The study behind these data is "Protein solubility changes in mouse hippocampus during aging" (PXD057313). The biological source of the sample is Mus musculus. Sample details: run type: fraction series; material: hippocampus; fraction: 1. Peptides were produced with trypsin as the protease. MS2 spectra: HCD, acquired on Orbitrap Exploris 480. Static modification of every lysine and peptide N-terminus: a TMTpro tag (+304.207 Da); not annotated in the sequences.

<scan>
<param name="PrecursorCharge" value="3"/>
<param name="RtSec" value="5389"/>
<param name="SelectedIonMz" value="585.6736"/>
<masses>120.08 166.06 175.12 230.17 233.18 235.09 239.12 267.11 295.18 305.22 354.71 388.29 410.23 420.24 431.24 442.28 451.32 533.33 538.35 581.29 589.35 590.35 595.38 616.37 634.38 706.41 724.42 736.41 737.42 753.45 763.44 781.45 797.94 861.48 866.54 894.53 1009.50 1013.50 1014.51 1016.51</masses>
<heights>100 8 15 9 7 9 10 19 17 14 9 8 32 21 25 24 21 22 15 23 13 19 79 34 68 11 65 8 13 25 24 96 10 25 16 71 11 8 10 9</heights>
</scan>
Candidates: {"DLTFLHEGSK": 0.99}
Theoretical neutral mass: 1753.9860 Da | Mass error: +7.4 ppm | Matched intensity: 74% | Cleavages seen: 9 of 9 | From protein: Rap guanine nucleotide exchange factor-like 1 (Rapgefl1, Q68EF8) | Organism: Mus musculus | Residues whose order the peaks leave open: none
Peak assignments:
120.08: immonium F
781.45: b4
595.38: y3
894.53: b5
634.38: b3
724.42: y4
616.37: b3-18
861.48: y5
431.24: y5^2
753.45: a4
763.44: b4-18
533.33: b2
420.24: b1
451.32: y1
267.11: HE internal
866.54: a5
538.35: y2
305.22: tag ion
706.41: y4-18
239.12: HE-28 internal